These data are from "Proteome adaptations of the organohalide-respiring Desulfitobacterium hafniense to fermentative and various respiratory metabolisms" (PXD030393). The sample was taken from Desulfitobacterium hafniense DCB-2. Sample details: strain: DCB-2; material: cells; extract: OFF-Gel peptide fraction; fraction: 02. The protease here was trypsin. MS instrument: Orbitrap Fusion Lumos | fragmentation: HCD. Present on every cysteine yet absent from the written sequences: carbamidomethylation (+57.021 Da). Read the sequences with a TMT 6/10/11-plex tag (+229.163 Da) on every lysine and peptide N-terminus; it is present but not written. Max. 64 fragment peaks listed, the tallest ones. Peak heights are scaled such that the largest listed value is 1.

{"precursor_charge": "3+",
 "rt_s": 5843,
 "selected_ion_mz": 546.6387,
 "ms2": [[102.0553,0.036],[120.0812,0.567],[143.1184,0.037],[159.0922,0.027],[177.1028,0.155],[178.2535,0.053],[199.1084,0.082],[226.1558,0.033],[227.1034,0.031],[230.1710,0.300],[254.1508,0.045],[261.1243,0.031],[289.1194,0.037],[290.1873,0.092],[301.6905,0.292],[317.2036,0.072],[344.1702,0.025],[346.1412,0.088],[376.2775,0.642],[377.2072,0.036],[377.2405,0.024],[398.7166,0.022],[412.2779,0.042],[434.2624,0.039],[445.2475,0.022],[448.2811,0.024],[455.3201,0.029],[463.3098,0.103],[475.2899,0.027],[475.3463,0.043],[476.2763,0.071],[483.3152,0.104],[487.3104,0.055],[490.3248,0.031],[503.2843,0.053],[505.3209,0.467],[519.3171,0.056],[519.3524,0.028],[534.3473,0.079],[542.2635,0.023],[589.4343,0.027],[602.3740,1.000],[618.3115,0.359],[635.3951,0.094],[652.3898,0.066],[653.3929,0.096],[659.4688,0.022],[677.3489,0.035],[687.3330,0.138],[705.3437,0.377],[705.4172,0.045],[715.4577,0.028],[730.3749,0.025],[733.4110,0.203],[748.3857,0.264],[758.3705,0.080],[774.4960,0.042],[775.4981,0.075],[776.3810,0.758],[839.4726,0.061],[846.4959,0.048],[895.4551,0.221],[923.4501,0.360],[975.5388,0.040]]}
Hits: {"SWDSAFIPEK": 0.99}
Modifications: only the fixed ones | Formula: C71[13C]8H118N14[15N]2O21 | Precursor error: +4.6 ppm | Matched intensity: 74% | Bond coverage: 9 of 9 | Measured neutral mass: 1636.894 Da | Residues the ladder does not order: none
Annotation: 376.2775 y1+; 505.3209 y2+; 602.3740 y3+; 301.6905 y3++; 715.4577 y4+; 317.2036 b1+; 503.2843 b2+; 618.3115 b3+; 705.3437 b4+; 776.3810 b5+; 923.4501 b6+; 487.3104 y2-H2O+; 687.3330 b4-H2O+; 758.3705 b5-H2O+; 475.2899 a2+; 677.3489 a4+; 748.3857 a5+; 895.4551 a6+; 199.1084 internal-PE-CO; 227.1034 internal-PE; 102.0553 immonium E; 120.0812 immonium F; 159.0922 immonium W; 230.1710 tag ion